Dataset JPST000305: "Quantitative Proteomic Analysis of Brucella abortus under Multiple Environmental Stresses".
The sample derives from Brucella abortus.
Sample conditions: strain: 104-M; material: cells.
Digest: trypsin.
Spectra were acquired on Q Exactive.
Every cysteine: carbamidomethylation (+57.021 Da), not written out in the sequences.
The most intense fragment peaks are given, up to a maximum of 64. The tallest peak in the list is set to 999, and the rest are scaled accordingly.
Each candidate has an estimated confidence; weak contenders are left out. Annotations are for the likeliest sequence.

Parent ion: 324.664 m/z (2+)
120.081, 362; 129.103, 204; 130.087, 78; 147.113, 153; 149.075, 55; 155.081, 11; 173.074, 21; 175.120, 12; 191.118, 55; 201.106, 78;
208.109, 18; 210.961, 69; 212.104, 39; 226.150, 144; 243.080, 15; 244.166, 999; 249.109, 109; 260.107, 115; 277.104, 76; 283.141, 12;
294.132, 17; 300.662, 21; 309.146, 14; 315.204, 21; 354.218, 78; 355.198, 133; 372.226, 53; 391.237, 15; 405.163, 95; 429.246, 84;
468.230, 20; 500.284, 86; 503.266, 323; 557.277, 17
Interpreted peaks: -
Candidate: no peptide assigned
Measured neutral mass: 647.313 Da